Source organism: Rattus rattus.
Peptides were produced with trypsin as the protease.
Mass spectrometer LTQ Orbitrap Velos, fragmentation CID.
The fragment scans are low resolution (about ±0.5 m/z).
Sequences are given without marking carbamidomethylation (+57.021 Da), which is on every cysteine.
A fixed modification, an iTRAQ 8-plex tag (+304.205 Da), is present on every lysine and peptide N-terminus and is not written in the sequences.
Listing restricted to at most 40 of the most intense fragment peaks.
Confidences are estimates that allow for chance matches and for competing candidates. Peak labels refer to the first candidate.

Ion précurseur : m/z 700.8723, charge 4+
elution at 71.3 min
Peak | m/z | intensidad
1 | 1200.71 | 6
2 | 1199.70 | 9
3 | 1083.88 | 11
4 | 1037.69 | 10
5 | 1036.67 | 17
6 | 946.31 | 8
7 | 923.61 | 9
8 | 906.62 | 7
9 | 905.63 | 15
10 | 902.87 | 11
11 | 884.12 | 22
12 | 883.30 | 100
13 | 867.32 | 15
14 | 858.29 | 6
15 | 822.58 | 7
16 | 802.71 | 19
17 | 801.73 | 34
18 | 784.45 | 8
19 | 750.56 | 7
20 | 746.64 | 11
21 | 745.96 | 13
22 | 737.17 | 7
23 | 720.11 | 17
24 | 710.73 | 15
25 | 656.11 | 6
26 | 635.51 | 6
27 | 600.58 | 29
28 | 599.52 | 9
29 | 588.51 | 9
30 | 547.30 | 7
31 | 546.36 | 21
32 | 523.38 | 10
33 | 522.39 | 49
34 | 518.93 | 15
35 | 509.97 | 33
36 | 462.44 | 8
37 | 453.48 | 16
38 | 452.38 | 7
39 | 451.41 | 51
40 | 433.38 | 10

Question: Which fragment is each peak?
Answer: y(1) +K 451.41, y(2) +A 522.39, y(3) +L 635.51, y(4) +D 750.56, y(8)(2+) 599.52, y(9)(2+) +L 656.11, y(11)(2+) +GA 720.11, y(12)(2+) +Y 801.73, y(13)(2+) +Y 883.30, b(2) +QI 546.36, b(4) +FE 822.58, b(5) +T 923.61, b(5)(2+) 462.44, b(6) +I 1036.67, b(6)(2+) 518.93, b(7) +Y 1199.70, b(7)(2+) 600.58, b(10)(2+) +YGA 745.96, b(12)(2+) +LE 867.32, b(13)(2+) +A 902.87, b(14)(2+) +S 946.31, b(16)(2+) +CD 1083.88, b(5)-H2O 905.63, b(10)-H2O(2+) 737.17, b(1) or y(1)-H2O 433.38, y(1) isotope 452.38, y(2) isotope 523.38, b(2) isotope 547.30, b(6) isotope 1037.69, b(7) isotope 1200.71

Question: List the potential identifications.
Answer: QIFETIYYGALEASCDLAK (secure, 99%)

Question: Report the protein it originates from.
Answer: Ribonucleoside-diphosphate reductase (Rrm1, A0A8I5Y915, Rattus norvegicus), residues 534 to 552.